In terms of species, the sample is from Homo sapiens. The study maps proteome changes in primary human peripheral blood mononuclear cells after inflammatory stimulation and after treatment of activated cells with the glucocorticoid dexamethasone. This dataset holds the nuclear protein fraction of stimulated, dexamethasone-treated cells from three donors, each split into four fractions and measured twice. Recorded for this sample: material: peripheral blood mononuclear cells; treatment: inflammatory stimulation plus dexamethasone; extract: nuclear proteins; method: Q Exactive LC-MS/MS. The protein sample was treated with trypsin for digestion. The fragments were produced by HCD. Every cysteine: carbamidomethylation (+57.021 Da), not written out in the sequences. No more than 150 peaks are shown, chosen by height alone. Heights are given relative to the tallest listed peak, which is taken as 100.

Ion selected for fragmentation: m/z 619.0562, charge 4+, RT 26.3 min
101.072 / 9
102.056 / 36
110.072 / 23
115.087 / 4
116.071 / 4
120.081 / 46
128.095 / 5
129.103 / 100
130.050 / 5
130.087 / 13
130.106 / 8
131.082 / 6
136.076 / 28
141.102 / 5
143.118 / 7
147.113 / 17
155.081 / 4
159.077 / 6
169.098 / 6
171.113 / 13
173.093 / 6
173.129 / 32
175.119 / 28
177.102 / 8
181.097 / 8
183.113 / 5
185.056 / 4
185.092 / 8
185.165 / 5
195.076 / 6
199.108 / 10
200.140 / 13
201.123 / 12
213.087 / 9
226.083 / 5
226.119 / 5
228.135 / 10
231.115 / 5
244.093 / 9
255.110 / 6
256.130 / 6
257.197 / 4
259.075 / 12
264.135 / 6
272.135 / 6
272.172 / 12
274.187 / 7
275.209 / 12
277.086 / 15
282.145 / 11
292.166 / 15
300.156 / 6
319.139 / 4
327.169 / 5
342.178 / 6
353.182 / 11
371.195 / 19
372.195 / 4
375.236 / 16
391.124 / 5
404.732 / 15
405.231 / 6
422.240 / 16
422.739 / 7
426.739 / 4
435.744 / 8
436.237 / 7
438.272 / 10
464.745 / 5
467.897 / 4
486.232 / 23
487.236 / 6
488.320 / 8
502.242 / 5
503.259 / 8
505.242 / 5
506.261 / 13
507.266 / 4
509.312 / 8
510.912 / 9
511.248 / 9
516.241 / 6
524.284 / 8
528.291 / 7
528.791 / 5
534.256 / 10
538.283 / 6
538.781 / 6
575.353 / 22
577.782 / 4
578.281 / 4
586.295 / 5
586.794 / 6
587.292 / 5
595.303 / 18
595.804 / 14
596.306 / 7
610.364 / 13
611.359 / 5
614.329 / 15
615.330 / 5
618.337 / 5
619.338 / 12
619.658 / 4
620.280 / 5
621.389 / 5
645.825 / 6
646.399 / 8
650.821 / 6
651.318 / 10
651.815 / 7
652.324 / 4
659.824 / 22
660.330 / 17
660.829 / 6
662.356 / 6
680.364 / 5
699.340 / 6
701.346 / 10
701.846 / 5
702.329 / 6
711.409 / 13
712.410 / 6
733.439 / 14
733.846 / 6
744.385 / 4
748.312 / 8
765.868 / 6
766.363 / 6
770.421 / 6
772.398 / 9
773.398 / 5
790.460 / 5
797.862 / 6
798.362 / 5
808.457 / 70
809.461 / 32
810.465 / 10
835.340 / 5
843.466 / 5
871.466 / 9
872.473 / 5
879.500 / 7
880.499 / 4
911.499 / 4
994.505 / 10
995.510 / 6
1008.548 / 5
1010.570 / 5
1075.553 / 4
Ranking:
  DRVDKSAVGFNEM(ox)EAPTTAYKK | 99%
Mods: oxidation on M13 | Calculated mass: 2472.1955 Da | Explained intensity: 54% | Residues the ladder does not order: D1-R2, V3-D4, S6-A7
Fragment ions: 102.056: imm. E; 120.081: imm. F; 129.103: y1-H2O; 130.087: y1-NH3; 130.106: y1-H2O iso1; 136.076: imm. Y; 147.113: y1; 177.102: b3-H2O++; 228.135: int. AVG; 255.110: b2-NH3; 257.197: y2-H2O; 272.135: b2; 275.209: y2; 282.145: int. PTT-H2O; 300.156: int. PTT; 319.139: int. GFN; 342.178: b6-H2O++; 371.195: int. APTT; 372.195: int. APTT iso1; 404.732: y7++; 405.231: y7++ iso1; 436.237: b8++; 438.272: y3; 464.745: b9++; 486.232: b4; 487.236: b4 iso1; 509.312: y4; 534.256: int. PTTAY; 538.283: b10++; 538.781: b10++ iso1; 586.295: b11-H2O++; 586.794: b11-NH3++; 587.292: b11-NH3++ iso1; 595.303: b11++; 595.804: b11++ iso1; 596.306: b11++ iso2; 610.364: y5; 614.329: b5; 615.330: b5 iso1; 650.821: b12-H2O++; 651.318: b12-NH3++; 651.815: b12-NH3++ iso1; 659.824: b12++; 660.330: b12++ iso1; 660.829: b12++ iso2; 662.356: int. PTTAYK; 711.409: y6; 712.410: y6 iso1; 772.398: b7; 773.398: b7 iso1; 797.862: b14++; 798.362: b14++ iso1; 808.457: y7; 809.461: y7 iso1; 810.465: y7 iso2; 843.466: a8; 871.466: b8; 872.473: b8 iso1; 879.500: y8; 880.499: y8 iso1; 994.505: y18++; 1008.548: y9; 1075.553: b10